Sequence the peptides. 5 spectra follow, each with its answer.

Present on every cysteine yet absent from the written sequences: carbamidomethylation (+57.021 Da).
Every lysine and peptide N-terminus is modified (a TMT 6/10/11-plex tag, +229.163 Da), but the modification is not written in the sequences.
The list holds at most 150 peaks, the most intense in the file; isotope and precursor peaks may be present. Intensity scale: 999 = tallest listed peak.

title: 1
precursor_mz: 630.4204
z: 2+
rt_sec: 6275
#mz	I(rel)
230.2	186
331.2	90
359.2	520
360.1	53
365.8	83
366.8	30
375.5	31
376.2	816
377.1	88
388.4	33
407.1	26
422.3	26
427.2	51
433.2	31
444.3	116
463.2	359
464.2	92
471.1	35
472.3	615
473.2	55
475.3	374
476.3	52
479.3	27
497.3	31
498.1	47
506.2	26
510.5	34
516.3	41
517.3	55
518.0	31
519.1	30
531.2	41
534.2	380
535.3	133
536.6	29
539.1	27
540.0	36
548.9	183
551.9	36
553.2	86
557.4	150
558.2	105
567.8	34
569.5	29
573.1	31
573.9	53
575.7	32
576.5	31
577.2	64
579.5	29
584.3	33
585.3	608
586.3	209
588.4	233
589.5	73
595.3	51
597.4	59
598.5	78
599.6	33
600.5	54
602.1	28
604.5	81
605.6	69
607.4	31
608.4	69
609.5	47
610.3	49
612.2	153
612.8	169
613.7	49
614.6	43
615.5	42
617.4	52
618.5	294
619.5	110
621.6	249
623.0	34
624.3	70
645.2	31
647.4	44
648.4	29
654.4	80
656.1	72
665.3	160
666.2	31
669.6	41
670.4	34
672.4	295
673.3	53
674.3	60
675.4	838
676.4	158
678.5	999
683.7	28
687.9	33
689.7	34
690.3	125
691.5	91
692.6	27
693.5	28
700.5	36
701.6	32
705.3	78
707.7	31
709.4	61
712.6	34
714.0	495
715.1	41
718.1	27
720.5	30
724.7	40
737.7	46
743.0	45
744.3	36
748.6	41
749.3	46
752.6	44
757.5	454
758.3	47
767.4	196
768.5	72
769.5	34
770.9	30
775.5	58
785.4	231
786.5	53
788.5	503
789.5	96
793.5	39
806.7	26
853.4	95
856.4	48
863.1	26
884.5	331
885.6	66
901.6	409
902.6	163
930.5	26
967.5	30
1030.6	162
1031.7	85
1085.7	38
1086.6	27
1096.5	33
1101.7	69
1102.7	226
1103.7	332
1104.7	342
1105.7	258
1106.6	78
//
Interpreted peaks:
ion	m/z
a1	331.2
b1	359.2
b1 iso1	360.1
y1	376.2
y1 iso1	377.1
a2	444.3
b2	472.3
b2 iso1	473.2
y2	475.3
y2 iso1	476.3
a3	557.4
b3	585.3
b3 iso1	586.3
y3	588.4
y3 iso1	589.5
prec-H2O(2+)	621.6
b4-H2O	654.4
b4	672.4
b4 iso1	673.3
y4	675.4
y4 iso1	676.4
b5-H2O	767.4
b5-H2O iso1	768.5
b5	785.4
b5 iso1	786.5
y5	788.5
y5 iso1	789.5
b6	884.5
b6 iso1	885.6
y6	901.6
y6 iso1	902.6
Match: ELISLVK (near certain)

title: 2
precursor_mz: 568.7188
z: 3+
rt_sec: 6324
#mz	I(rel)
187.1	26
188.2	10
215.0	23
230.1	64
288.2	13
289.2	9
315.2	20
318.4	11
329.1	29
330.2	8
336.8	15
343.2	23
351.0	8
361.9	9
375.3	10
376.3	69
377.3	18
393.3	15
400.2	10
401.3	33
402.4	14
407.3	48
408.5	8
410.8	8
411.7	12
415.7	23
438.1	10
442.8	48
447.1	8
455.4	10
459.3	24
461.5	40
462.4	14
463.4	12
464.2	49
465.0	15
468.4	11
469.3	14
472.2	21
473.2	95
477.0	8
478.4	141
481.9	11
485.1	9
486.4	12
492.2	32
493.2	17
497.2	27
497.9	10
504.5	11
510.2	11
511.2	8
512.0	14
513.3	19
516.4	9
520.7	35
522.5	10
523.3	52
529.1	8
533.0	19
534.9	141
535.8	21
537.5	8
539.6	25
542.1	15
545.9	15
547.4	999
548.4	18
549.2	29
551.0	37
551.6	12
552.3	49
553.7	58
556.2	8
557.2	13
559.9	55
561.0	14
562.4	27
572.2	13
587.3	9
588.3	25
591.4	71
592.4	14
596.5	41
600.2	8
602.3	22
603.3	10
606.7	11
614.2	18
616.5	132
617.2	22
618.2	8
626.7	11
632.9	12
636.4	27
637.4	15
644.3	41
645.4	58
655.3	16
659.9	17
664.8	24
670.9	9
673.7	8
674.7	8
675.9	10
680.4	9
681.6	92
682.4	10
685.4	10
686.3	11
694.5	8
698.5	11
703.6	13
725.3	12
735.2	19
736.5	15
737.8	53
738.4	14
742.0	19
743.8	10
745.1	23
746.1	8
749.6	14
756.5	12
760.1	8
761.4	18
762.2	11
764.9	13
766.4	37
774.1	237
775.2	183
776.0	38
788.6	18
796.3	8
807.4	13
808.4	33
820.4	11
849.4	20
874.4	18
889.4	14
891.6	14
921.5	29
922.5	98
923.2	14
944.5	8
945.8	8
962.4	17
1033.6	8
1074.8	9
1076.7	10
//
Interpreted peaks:
ion	m/z
y1	376.3
y1 iso1	377.3
b4(2+)	442.8
b5(2+)	478.4
y2	523.3
b6(2+)	534.9
b7(2+)	591.4
y3	636.4
Match: KILAAIIM(ox)K (very likely)

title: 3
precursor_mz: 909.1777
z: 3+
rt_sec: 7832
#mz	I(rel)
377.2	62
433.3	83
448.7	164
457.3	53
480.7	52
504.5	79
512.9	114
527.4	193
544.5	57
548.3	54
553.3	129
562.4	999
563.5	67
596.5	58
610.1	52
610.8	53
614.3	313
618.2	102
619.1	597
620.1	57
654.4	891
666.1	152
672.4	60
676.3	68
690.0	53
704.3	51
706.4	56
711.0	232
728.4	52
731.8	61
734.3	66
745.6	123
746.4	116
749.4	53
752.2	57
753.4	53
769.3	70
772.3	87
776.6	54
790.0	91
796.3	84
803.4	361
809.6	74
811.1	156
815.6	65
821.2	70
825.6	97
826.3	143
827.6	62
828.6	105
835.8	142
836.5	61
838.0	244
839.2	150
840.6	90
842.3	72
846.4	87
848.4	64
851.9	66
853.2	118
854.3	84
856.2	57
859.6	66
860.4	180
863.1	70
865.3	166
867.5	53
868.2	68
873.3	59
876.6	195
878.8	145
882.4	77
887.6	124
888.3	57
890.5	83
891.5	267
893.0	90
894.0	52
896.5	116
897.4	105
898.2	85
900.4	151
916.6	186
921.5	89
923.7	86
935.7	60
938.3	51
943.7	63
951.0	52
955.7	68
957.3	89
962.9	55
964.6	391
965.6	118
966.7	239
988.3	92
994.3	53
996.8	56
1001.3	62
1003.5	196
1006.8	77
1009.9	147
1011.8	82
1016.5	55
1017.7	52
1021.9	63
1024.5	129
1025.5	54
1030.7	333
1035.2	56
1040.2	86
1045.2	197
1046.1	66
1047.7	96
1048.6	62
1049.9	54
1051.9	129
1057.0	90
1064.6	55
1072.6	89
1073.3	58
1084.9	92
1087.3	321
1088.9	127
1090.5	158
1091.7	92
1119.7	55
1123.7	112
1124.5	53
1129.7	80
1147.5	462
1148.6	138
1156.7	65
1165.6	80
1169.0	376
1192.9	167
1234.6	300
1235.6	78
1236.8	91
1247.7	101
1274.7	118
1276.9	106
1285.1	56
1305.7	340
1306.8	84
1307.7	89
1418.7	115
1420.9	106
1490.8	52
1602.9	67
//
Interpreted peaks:
ion	m/z
b3	527.4
y4	553.3
b4	614.3
b10(2+)	619.1
b11(2+)	654.4
b12(2+)	711.0
y14(2+)	745.6
b14(2+)	790.0
y6	803.4
b6	825.6
b7	896.5
y7	916.6
y18(2+)	951.0
y8	1003.5
b8	1024.5
b8 iso1	1025.5
b19(2+)	1030.7
y20(2+)	1057.0
b20(2+)	1087.3
y9	1090.5
y9 iso1	1091.7
b9	1123.7
y10	1147.5
y10 iso1	1148.6
y22(2+)	1156.7
b21(2+)	1169.0
y11	1234.6
y11 iso1	1235.6
b10	1236.8
y12	1305.7
y12 iso1	1306.8
b11	1307.7
y13	1418.7
b12	1420.9
y15	1602.9
Match: LALSPNAQVLALASGSSIHLYNTR (near certain)

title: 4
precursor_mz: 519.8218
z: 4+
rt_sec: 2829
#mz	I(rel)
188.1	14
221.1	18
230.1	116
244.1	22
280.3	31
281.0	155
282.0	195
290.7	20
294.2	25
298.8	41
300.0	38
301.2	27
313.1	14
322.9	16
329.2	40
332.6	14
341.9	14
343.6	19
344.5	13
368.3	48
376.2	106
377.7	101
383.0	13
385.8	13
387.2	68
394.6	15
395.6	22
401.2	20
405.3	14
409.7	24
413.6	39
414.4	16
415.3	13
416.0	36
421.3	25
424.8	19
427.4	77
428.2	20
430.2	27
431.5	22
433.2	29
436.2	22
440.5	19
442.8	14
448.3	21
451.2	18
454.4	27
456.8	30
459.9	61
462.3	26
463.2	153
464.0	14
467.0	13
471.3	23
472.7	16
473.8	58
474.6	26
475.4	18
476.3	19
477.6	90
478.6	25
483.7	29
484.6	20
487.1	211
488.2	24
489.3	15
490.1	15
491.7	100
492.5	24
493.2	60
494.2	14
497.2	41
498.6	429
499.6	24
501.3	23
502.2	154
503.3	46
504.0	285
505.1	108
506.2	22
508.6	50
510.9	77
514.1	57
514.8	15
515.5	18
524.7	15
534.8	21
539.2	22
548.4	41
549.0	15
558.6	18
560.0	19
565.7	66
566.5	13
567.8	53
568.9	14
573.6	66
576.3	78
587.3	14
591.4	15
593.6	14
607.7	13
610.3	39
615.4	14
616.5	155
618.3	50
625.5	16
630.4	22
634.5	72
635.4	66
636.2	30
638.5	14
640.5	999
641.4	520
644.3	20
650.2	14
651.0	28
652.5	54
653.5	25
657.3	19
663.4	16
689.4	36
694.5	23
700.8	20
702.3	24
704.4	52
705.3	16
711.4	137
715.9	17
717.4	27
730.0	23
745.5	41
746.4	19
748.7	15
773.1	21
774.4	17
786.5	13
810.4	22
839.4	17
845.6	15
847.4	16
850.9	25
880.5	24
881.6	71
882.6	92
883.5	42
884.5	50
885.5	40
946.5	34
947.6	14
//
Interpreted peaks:
ion	m/z
y1	376.2
b7(3+)	487.1
a2	616.5
y3	618.3
y4	689.4
y6	946.5
y6 iso1	947.6
Match: KGEKPCALEK (near certain)

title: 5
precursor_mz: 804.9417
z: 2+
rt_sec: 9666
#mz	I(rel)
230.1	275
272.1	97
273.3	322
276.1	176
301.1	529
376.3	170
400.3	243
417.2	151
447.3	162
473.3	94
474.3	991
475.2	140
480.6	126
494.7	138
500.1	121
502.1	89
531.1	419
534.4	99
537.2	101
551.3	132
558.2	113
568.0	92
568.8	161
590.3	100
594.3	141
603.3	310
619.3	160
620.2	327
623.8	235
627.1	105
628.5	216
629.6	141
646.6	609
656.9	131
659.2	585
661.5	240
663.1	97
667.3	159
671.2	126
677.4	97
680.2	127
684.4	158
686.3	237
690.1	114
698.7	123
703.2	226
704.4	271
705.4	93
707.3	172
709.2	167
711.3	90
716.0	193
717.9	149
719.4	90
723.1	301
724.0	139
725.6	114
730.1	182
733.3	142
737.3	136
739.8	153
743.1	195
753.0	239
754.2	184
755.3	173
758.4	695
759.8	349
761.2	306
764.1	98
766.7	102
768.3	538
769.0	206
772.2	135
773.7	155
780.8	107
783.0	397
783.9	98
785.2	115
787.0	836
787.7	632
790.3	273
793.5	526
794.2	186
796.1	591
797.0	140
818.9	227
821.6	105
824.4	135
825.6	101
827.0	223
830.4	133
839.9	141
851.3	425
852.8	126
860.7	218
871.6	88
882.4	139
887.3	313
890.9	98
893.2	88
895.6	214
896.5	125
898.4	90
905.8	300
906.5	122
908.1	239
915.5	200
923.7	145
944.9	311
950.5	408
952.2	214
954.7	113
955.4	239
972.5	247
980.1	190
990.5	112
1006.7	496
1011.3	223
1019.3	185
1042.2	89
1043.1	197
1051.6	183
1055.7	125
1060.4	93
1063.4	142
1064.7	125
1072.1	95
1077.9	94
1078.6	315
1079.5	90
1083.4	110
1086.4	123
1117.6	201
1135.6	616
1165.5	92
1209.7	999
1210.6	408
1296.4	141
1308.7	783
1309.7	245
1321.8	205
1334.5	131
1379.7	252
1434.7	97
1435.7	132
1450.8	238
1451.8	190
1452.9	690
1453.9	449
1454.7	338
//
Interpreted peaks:
ion	m/z
a1	273.3
b1	301.1
b2	400.3
y3	474.3
y3 iso1	475.2
y4	603.3
b4	659.2
y5	704.4
y5 iso1	705.4
b5	758.4
prec-H2O(2+)	796.1
y6	851.3
y7	950.5
y8	1078.6
y8 iso1	1079.5
b8-H2O	1117.6
b8	1135.6
y9	1209.7
y9 iso1	1210.6
y10	1308.7
y10 iso1	1309.7
b9	1321.8
b10	1434.7
Match: AVMQVFTEWLR (near certain)

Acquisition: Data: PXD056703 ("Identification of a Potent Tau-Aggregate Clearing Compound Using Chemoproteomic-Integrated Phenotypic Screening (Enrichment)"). The sample originates from Homo sapiens. Live SH-SY5Y cells treated with probe (5 µM) ± competitor (25 µM) 30 min; lysis, CuAAC click to biotin-azide, MeOH/CHCl3 precipitation, reduction/alkylation, streptavidin enrichment, on-bead trypsin digestion, TMT labelling, fractionation; Orbitrap Fusion Lumos. Sample details: strain: SH-SY5Y; material: cell lysate; extract: streptavidin enrichment of probe-labelled proteins. Proteolysis was carried out with trypsin. Fragment spectra were generated by CID and measured on Orbitrap Fusion Lumos. The fragment scans are low resolution (about ±0.5 m/z).